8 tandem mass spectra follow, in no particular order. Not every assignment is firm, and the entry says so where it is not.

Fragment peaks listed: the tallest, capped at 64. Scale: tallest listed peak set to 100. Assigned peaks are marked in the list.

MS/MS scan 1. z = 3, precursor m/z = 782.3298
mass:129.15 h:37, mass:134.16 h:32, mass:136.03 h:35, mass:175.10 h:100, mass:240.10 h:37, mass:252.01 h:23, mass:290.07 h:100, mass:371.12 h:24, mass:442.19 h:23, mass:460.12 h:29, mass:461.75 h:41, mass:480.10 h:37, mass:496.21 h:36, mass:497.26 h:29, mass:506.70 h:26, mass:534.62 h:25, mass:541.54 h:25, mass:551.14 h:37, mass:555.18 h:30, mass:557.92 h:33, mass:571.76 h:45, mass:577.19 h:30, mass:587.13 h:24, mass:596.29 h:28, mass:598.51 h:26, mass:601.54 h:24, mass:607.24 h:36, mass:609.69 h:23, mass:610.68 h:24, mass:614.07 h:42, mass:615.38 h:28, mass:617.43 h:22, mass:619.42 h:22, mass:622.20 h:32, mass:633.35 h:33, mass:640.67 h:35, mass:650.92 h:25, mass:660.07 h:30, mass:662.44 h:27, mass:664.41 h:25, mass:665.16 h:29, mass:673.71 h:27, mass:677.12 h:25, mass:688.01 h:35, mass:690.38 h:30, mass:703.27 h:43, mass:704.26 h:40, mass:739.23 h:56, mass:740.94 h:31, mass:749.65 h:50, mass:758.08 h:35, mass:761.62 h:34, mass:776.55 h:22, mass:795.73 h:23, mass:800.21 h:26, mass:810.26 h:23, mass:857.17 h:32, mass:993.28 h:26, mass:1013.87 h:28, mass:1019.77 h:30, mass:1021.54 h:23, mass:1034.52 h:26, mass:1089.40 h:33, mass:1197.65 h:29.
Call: unknown

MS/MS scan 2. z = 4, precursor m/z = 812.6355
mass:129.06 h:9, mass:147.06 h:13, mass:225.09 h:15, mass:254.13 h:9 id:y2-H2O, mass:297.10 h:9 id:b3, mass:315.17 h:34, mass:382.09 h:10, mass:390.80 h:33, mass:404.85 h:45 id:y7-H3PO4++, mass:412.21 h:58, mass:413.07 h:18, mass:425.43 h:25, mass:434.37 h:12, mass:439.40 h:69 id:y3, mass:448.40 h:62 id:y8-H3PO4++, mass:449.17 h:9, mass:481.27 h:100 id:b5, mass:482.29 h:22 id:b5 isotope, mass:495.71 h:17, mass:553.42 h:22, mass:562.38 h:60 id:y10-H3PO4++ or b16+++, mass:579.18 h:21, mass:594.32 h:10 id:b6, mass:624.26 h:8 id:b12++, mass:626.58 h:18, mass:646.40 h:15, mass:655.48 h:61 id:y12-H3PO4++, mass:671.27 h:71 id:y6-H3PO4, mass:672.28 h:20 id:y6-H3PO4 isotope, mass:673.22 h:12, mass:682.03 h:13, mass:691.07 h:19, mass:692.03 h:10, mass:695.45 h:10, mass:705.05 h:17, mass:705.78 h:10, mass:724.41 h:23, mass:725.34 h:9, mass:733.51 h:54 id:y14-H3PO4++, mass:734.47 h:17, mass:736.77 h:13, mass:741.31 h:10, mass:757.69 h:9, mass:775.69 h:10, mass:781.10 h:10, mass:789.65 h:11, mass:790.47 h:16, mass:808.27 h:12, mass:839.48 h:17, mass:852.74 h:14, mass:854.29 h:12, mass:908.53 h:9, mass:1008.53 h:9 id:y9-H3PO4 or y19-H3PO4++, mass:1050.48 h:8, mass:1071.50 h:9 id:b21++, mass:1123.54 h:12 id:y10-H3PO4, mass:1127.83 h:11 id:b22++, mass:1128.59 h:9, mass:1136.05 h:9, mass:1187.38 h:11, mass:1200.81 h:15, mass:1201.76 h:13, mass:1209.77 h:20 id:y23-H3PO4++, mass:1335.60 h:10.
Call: KAPSPIHETATNSHVLGVGEDLSHDNTS[Phospho]PR via the M+1 peak (80%) / KAPSPIHETATNSHVLGVGEDLSHDNT[Phospho]SPR via the M+1 peak (15%)
Same sequence; the site is what is uncertain.

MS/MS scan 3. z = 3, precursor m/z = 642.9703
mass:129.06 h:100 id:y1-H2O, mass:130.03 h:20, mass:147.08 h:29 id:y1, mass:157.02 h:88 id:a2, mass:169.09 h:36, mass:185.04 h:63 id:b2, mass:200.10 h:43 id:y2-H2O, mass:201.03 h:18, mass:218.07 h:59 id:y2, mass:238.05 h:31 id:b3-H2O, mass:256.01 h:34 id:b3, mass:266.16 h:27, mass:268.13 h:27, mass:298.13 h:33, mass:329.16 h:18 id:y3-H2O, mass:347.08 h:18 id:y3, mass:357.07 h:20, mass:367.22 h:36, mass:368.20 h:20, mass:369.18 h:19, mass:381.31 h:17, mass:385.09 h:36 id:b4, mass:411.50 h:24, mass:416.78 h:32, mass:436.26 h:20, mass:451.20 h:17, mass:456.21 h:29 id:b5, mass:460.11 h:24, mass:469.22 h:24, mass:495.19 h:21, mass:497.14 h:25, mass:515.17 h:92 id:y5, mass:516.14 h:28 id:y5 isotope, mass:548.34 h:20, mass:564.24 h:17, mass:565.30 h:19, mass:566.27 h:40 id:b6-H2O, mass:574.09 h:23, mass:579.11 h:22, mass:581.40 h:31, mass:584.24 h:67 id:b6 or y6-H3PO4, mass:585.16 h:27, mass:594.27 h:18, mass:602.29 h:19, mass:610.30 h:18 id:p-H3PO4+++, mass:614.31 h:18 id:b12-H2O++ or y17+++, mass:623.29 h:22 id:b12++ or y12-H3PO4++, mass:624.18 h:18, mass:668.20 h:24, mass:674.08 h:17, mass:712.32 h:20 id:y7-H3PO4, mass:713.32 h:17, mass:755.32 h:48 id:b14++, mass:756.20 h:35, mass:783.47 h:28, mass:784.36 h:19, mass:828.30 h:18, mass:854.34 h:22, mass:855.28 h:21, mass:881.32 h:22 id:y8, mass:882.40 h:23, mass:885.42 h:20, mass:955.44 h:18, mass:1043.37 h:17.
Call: SPAEAKS[Phospho]PVVAKS[Phospho]PAEAK (80%) / S[Phospho]PAEAKSPVVAKS[Phospho]PAEAK (15%)
Same sequence; the site is what is uncertain.
Protein match: Neurofilament heavy polypeptide (Nefh, P16884); Species: Rattus norvegicus

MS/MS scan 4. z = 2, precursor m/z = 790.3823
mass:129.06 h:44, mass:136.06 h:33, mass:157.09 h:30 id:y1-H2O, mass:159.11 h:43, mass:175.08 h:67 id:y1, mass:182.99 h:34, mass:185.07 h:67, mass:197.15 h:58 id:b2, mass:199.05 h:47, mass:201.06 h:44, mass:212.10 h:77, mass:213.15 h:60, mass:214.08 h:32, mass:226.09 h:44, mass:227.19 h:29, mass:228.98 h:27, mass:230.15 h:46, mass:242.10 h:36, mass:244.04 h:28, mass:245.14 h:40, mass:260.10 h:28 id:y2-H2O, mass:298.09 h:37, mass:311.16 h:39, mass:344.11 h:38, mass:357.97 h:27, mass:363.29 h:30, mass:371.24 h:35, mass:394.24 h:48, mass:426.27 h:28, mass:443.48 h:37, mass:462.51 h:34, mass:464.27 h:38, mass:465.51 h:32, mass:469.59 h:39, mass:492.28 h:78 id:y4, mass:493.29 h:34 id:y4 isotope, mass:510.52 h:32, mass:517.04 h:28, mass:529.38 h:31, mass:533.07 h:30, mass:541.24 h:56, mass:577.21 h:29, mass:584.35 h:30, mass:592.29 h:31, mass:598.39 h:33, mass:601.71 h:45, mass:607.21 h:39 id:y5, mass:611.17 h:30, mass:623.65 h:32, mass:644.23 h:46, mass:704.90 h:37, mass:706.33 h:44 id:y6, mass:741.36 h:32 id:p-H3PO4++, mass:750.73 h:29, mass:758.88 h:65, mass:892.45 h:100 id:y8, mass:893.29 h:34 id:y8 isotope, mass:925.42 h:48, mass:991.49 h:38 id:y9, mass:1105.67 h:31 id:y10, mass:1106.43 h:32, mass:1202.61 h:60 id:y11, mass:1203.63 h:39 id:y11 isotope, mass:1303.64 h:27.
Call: VPT[Phospho]PNVSVVDLTCR (99%)
Molecular formula: C64H111N18O24PS; Cleavages seen: 9 of 13

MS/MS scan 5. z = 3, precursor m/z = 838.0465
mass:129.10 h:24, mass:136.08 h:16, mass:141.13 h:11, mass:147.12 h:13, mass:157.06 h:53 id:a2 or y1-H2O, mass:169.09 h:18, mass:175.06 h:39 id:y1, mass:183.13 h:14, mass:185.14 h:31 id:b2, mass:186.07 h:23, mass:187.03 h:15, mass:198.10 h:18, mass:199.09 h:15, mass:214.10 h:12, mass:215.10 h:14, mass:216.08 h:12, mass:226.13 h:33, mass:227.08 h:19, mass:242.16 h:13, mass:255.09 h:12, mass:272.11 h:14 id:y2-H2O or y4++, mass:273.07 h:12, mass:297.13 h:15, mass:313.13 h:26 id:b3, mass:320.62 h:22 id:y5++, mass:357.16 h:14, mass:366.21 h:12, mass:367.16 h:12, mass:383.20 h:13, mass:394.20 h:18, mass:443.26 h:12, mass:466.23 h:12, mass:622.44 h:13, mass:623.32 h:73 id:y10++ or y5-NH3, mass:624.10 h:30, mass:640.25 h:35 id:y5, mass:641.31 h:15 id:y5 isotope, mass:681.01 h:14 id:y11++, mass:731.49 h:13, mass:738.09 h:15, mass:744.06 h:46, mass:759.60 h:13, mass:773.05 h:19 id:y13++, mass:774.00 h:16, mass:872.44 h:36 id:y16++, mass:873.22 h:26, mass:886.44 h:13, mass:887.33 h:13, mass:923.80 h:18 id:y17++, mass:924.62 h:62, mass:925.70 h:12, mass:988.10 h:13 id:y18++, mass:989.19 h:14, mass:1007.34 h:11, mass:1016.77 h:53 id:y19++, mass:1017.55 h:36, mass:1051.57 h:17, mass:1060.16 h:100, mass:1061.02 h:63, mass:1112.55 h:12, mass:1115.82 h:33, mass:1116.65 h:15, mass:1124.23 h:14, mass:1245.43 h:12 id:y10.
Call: ALQS[Phospho]GQCAGAALDVFTEEPPRDR via the M+1 peak (70%) / ALQS[Phospho]GQ[Deamidated]CAGAALDVFTEEPPRDR (30%)
Either deamidation, or the instrument picked a heavier isotope.
Protein match: D-3-phosphoglycerate dehydrogenase (Phgdh, O08651); Species: Rattus norvegicus

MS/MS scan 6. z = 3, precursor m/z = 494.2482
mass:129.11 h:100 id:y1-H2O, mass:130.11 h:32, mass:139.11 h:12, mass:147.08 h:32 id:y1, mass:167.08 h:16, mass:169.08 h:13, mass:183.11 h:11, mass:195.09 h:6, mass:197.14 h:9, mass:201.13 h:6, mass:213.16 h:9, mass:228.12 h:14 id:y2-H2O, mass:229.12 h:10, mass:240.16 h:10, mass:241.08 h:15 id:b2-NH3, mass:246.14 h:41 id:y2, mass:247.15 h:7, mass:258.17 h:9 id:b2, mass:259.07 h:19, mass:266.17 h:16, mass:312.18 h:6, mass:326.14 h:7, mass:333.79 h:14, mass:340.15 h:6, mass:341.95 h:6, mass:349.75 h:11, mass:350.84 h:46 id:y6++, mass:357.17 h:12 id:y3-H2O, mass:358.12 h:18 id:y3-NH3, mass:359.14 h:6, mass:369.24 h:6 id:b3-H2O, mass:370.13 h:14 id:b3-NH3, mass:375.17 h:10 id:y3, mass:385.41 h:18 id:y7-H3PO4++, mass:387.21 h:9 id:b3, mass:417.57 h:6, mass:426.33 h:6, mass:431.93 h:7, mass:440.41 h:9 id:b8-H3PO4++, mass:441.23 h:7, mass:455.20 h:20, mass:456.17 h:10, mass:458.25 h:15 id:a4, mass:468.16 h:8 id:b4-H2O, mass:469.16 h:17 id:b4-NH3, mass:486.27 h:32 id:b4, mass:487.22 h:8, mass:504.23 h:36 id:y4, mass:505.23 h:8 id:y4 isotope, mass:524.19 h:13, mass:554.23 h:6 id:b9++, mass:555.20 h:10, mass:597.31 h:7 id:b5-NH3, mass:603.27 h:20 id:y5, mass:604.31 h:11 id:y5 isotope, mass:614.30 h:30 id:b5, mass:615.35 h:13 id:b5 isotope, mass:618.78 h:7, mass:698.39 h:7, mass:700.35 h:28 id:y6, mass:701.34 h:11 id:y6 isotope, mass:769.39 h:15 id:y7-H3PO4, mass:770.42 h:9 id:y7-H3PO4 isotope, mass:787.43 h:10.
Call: KEEVKS[Phospho]PVEEVK (99%)
Molecular formula: C61H106N15O25P; Cleavages seen: 10 of 11; Protein match: Neurofilament heavy polypeptide (Nefh, P16884); Species: Rattus norvegicus

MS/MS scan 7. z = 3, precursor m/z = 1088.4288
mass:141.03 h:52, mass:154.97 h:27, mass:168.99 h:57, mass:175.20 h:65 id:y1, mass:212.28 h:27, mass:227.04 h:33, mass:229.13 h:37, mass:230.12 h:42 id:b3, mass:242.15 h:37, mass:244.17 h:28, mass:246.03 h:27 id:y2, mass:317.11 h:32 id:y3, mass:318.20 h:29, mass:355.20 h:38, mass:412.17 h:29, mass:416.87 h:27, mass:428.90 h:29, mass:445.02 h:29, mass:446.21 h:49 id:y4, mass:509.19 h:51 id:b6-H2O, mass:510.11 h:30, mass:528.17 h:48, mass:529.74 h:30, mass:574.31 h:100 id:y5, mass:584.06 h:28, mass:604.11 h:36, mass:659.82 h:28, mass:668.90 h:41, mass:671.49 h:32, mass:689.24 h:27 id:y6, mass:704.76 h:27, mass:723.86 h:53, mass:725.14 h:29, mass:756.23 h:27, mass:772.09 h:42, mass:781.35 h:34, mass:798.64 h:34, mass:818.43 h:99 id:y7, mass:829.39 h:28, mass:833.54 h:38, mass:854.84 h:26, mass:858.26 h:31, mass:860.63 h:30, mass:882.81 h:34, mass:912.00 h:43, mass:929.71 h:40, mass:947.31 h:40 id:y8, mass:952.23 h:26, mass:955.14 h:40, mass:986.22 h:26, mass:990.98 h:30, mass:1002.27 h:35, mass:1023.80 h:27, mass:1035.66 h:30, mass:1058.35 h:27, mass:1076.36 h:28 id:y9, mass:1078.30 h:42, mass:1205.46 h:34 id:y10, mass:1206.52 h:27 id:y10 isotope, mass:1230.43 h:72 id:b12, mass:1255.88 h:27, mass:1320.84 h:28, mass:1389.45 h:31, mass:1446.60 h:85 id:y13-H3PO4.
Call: GATPAEDDEDNDIDLFGS[Phospho]DEEEEDKEAAR via the M+1 peak (98%)
Molecular formula: C128H193N34O64P; Cleavages seen: 12 of 28; Protein match: Elongation factor 1-delta (Eef1d, Q68FR9); Species: Rattus norvegicus

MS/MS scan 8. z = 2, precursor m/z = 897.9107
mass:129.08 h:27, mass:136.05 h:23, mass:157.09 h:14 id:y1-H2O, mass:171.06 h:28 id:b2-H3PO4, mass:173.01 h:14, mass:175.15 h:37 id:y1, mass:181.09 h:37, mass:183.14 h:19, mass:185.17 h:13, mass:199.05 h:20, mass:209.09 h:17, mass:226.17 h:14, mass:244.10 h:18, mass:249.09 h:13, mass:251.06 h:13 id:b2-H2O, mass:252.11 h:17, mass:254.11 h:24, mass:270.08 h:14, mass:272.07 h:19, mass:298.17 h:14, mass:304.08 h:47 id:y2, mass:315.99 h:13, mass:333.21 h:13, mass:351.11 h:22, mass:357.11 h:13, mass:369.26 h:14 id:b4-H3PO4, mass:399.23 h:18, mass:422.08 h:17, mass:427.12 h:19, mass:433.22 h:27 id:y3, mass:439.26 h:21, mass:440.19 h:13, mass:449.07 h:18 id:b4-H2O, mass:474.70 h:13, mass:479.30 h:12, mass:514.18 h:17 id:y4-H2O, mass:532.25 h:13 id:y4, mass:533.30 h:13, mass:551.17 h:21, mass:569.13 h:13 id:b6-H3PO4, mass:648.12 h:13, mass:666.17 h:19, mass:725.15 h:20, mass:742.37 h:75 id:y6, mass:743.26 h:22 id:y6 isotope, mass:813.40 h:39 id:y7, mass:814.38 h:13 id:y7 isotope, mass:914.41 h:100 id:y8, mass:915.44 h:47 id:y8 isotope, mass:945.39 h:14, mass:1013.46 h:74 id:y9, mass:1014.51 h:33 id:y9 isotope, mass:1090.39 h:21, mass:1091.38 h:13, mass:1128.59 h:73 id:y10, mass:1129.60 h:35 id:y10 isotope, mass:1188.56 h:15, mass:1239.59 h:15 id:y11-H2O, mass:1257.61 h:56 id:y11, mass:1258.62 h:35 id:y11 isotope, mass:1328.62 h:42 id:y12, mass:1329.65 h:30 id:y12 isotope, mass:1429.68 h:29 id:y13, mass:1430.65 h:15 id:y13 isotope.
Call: ST[Phospho]PTAEDVTAPLVEER (80%) / S[Phospho]TPTAEDVTAPLVEER (15%)
Same sequence; the site is what is uncertain.
Protein match: Microtubule-associated protein tau (Mapt, P19332); Species: Rattus norvegicus

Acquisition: This sample is of Rattus norvegicus origin. The study asks how repeated (sustained) morphine exposure alters the endogenous cannabinoid system in the rat ventral tegmental area. Ventral tegmental area tissue from rats given morphine or saline twice daily for five days was compared by label-free proteomics: eight rats, each lane cut into seven gel slices. Which instrument? Orbitrap Fusion Lumos. Fragment m/z values are accurate only to about 0.5.